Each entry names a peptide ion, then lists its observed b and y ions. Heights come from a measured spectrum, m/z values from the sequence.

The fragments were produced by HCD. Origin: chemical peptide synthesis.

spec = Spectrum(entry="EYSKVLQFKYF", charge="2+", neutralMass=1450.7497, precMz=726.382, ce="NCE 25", mz_array=[166.086, 293.113, 329.150, 457.245, 508.240, 580.329, 604.313, 607.309, 643.843, 720.393, 732.372, 845.456, 848.451, 944.524, 995.520, 1123.615], intensity_array=[948, 154, 973, 307, 205, 256, 282, 333, 999, 615, 230, 307, 230, 307, 410, 359], assignment=["y1", "b2", "y2", "y3", "b4", "y9²⁺", "y4", "b5", "b10²⁺", "b6", "y5", "y6", "b7", "y7", "b8", "b9"])

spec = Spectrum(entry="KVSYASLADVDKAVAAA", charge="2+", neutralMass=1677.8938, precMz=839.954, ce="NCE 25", mz_array=[161.092, 228.171, 232.129, 315.203, 331.198, 402.235, 478.266, 530.330, 549.303, 575.293, 636.335, 639.340, 645.357, 674.859, 724.393, 744.425, 749.419, 759.912, 795.430, 820.456, 859.452, 930.489, 935.483, 1034.552, 1043.573, 1130.605, 1149.579, 1201.642, 1277.674, 1348.711, 1364.706], intensity_array=[70, 140, 70, 80, 50, 40, 100, 100, 240, 20, 120, 60, 70, 649, 999, 80, 300, 859, 999, 260, 110, 160, 200, 210, 50, 110, 150, 60, 40, 40, 20], assignment=["y2", "b2", "y3", "b3", "y4", "y5", "b4", "y6", "b5", "b11²⁺", "b6", "b12²⁺", "y7", "b13²⁺", "b14²⁺", "y8", "b7", "b15²⁺", "b16²⁺", "b8", "y9", "y10", "b9", "b10", "y11", "y12", "b11", "y13", "b12", "b13", "y14"])

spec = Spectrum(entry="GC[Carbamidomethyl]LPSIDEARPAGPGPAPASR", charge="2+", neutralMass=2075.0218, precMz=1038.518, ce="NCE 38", mz_array=[175.119, 218.059, 262.151, 331.143, 333.188, 428.196, 430.241, 489.262, 501.278, 515.228, 567.312, 598.331, 602.831, 655.352, 667.352, 724.866, 752.405, 809.426, 873.450, 880.464, 929.992, 977.516, 1010.007, 1099.520, 1324.631, 1478.706, 1646.796], intensity_array=[413, 930, 52, 172, 34, 34, 276, 34, 34, 17, 34, 121, 517, 69, 964, 52, 241, 224, 190, 69, 52, 999, 17, 155, 34, 34, 34], assignment=["y1", "b2", "y2", "b3", "y3", "b4", "y4", "y11²⁺", "y5", "b5", "y12²⁺", "y6", "y13²⁺", "y7", "y14²⁺", "y15²⁺", "y8", "y9", "y18²⁺", "y10", "y19²⁺", "y11", "y20²⁺", "b10", "b13", "b15", "b17"])

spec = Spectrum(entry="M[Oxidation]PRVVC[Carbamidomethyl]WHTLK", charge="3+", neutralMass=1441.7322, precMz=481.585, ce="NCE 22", mz_array=[147.113, 249.655, 250.636, 260.197, 300.170, 342.695, 361.245, 380.186, 422.710, 472.245, 498.303, 500.265, 541.755, 592.279, 599.333, 599.829, 648.356, 648.821, 684.383, 759.364, 844.413, 945.443], intensity_array=[833, 166, 166, 111, 333, 166, 389, 555, 333, 500, 500, 389, 278, 611, 500, 111, 777, 999, 833, 555, 555, 111], assignment=["y1", "y4²⁺", "b4²⁺", "y2", "b5²⁺", "y5²⁺", "y3", "b6²⁺", "y6²⁺", "y7²⁺", "y4", "b4", "b8²⁺", "b9²⁺", "b5", "y9²⁺", "y10²⁺", "b10²⁺", "y5", "b6", "y6", "b7"])

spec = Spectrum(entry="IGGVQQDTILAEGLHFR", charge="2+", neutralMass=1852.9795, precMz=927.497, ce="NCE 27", mz_array=[171.113, 175.119, 228.134, 322.187, 327.203, 455.261, 459.246, 572.330, 583.320, 629.352, 698.347, 700.370, 758.394, 764.399, 799.394, 813.934, 829.432, 842.444, 870.955, 912.479, 942.516, 1025.563, 1055.600, 1096.600, 1156.647, 1225.642, 1271.674, 1395.748, 1399.733, 1527.791, 1532.807, 1679.875], intensity_array=[20, 160, 150, 210, 150, 170, 320, 60, 110, 500, 180, 60, 370, 260, 140, 90, 759, 250, 340, 200, 999, 130, 320, 50, 490, 80, 579, 20, 609, 290, 60, 30], assignment=["b2", "y1", "b3", "y2", "b4", "b5", "y3", "y4", "b6", "y5", "b7", "y12²⁺", "y6", "y13²⁺", "b8", "y14²⁺", "y7", "y15²⁺", "y16²⁺", "b9", "y8", "b10", "y9", "b11", "y10", "b12", "y11", "b14", "y12", "y13", "b15", "b16"])

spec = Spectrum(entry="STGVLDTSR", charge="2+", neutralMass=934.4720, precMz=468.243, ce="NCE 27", mz_array=[175.119, 189.087, 246.108, 262.151, 296.158, 345.177, 345.693, 363.199, 424.727, 458.261, 478.226, 573.288, 591.310, 690.378, 747.400, 848.447], intensity_array=[30, 290, 180, 20, 30, 120, 10, 190, 30, 20, 380, 20, 999, 130, 929, 10], assignment=["y1", "b2", "b3", "y2", "y5²⁺", "b4", "y6²⁺", "y3", "y8²⁺", "b5", "y4", "b6", "y5", "y6", "y7", "y8"])

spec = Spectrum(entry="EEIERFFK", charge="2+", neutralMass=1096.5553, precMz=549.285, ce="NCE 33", mz_array=[147.113, 259.092, 294.181, 299.179, 372.177, 420.242, 441.250, 484.764, 597.351, 657.320, 726.393, 804.389, 839.477, 951.457, 968.520], intensity_array=[529, 529, 350, 70, 80, 300, 150, 150, 290, 190, 789, 270, 999, 430, 220], assignment=["y1", "b2", "y2", "y4²⁺", "b3", "y6²⁺", "y3", "y7²⁺", "y4", "b5", "y5", "b6", "y6", "b7", "y7"])

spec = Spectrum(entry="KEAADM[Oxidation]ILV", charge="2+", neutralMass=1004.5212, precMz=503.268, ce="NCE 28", mz_array=[118.086, 231.170, 329.182, 331.644, 388.186, 400.219, 444.728, 515.246, 662.281, 748.391, 775.365, 888.450], intensity_array=[130, 190, 20, 240, 40, 20, 20, 60, 519, 30, 999, 180], assignment=["y1", "y2", "b3", "b6²⁺", "b7²⁺", "b4", "b8²⁺", "b5", "b6", "y7", "b7", "b8"])

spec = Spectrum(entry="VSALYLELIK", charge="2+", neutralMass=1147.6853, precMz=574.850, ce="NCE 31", mz_array=[147.113, 187.108, 258.145, 260.197, 371.229, 373.281, 446.281, 502.324, 534.292, 615.408, 778.471, 889.503, 891.555, 962.592, 1049.624], intensity_array=[999, 500, 300, 310, 130, 200, 60, 190, 70, 340, 929, 90, 509, 669, 759], assignment=["y1", "b2", "b3", "y2", "b4", "y3", "y7²⁺", "y4", "b5", "y5", "y6", "b8", "y7", "y8", "y9"])

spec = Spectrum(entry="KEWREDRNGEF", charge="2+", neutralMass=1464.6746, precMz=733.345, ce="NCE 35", mz_array=[166.086, 258.145, 444.224, 500.752, 511.736, 557.773, 586.284, 600.325, 604.776, 622.294, 650.805, 669.297, 729.368, 737.321, 844.395, 866.364], intensity_array=[140, 30, 20, 120, 40, 70, 50, 70, 999, 310, 310, 60, 70, 120, 220, 110], assignment=["y1", "b2", "b3", "b7²⁺", "y8²⁺", "b8²⁺", "b9²⁺", "b4", "y9²⁺", "y5", "b10²⁺", "y10²⁺", "b5", "y6", "b6", "y7"])

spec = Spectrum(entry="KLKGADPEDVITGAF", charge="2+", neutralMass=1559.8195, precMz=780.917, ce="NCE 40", mz_array=[166.086, 237.123, 242.186, 294.145, 355.713, 370.281, 395.193, 420.235, 427.303, 477.748, 498.340, 508.277, 527.282, 613.367, 710.420, 839.462, 954.489, 1053.557, 1166.642], intensity_array=[999, 370, 150, 60, 40, 120, 70, 80, 40, 509, 120, 20, 130, 639, 30, 100, 450, 370, 40], assignment=["y1", "y2", "b2", "y3", "b7²⁺", "b3", "y4", "b8²⁺", "b4", "b9²⁺", "b5", "y5", "b10²⁺", "b6", "b7", "b8", "b9", "b10", "b11"])